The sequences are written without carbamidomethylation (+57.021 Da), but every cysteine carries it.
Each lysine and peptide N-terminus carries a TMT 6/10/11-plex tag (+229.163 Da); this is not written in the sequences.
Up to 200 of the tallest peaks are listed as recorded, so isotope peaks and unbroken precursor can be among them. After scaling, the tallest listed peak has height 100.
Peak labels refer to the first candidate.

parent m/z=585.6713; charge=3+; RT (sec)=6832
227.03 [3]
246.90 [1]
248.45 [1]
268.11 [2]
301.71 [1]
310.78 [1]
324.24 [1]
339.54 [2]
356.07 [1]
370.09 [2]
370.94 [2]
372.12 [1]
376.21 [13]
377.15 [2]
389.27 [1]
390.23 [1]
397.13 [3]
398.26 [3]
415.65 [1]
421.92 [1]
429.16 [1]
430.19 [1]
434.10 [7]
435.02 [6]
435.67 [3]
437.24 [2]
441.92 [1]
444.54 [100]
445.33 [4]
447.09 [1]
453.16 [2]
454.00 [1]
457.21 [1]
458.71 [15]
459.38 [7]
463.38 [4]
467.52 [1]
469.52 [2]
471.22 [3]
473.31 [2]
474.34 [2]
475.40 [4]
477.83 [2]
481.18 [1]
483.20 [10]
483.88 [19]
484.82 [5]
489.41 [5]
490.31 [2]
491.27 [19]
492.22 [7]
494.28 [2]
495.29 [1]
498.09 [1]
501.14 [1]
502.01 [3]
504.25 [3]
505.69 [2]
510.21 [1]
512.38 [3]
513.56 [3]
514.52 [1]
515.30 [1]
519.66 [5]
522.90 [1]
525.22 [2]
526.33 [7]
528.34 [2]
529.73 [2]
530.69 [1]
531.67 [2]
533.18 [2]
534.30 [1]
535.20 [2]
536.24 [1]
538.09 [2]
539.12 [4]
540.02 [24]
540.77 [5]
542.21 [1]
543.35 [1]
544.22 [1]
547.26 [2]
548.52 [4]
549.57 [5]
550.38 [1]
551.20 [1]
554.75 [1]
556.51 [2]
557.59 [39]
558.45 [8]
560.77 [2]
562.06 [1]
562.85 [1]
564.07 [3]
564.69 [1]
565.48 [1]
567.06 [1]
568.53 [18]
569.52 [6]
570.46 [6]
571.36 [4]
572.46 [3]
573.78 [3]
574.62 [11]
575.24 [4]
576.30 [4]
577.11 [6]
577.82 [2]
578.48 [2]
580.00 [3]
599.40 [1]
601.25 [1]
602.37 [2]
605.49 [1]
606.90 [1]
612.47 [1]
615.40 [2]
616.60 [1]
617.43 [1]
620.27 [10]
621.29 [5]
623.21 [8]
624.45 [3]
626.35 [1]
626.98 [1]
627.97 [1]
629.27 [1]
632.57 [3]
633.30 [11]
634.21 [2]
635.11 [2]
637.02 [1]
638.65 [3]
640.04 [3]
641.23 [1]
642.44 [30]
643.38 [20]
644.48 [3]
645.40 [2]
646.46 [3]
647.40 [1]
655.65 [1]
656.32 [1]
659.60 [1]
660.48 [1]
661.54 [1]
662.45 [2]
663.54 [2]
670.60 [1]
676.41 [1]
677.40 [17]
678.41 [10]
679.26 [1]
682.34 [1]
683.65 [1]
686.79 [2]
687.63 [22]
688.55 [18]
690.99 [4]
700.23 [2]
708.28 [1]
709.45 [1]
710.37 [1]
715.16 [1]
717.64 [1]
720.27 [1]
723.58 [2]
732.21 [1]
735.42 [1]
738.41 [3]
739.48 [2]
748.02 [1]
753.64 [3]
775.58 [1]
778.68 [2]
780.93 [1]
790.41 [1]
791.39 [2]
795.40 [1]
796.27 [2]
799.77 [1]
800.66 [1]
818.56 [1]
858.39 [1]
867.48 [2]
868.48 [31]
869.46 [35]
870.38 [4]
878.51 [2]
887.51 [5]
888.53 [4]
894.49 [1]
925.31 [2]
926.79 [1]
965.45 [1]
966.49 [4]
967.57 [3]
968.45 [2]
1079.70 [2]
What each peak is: y1 (376.21) | y1 M+1 (377.15) | y6(2+) (444.54) | y2-H2O (473.31) | b7(2+) (483.20) | y2 (491.27) | y2 M+1 (492.22) | b8(2+) (540.02) | y8(2+) (557.59) | b9(2+) (568.53) | y3 (620.27) | y3 M+1 (621.29) | b10(2+) (633.30) | b4 (642.44) | y4 (677.40) | y4 M+1 (678.41) | b6 (868.48) | y6-H2O (869.46) | y6-H2O M+1 (870.38) | y6 (887.51)
Rank 1: ALEVPEPLGEDK (very high, 99%)
Chemical formula: C73[13C]8H133N15[15N]2O25
Theoretical neutral mass: 1753.9868 Da
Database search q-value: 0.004
Protein match: RNA-binding protein 42 (RBM42, Q9BTD8)
Protein's organism: Homo sapiens
Measured neutral mass: 1753.992 Da
Specificity: one end was not made by the enzyme
Residues the ladder does not order: A1-V4, P5-E6

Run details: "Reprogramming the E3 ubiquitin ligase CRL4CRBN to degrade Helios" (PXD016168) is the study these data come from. Source species: Homo sapiens. The sample: run type: fraction series; strain: Jurkat; material: cells; health: T-cell acute lymphoblastic leukemia cell line; time: 4 hours; tmt channels: vehicle (DMSO) x3, ALV1 1 µM, ALV2 1 µM; fraction: 3. Cleavage enzyme: trypsin. Recorded with CID fragmentation (instrument: Orbitrap Fusion Lumos). Fragment tolerance: 0.5 m/z.